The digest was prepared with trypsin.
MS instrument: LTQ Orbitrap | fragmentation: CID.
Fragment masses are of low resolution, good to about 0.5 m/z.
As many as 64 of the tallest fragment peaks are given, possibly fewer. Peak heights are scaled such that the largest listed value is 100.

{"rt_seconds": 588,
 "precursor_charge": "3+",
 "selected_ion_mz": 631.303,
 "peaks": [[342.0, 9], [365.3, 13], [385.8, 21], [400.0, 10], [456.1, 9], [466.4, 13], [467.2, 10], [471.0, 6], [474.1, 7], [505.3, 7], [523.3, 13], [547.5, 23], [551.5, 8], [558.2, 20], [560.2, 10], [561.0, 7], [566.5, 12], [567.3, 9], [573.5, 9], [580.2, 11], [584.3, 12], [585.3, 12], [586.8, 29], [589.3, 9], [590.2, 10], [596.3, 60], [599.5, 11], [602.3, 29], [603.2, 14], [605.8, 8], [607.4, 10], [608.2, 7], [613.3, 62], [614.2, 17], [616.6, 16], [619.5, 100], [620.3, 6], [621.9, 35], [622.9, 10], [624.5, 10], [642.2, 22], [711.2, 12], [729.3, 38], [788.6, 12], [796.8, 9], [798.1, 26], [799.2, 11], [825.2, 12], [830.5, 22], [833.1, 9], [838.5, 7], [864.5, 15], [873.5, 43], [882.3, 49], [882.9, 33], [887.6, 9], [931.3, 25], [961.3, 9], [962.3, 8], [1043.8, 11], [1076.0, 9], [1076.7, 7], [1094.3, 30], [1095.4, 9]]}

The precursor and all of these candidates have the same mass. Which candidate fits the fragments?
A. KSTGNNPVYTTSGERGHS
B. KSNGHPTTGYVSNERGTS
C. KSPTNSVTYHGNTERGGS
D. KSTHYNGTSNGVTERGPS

Answer: A
Count of matched b and y ions: 19 for A, 3 for B, 7 for C and 3 for D.

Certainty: 99%
Peak assignments: {"456.1": "y4", "466.4": "y9++", "596.3": "b17+++", "602.3": "b6", "603.2": "b6 13C", "642.2": "y6", "711.2": "y7-H2O", "729.3": "y7", "796.8": "b15++", "825.2": "b16++", "873.5": "y17-H2O++", "882.3": "y17++", "931.3": "y9", "961.3": "b9", "1094.3": "y10", "1095.4": "y10 13C"}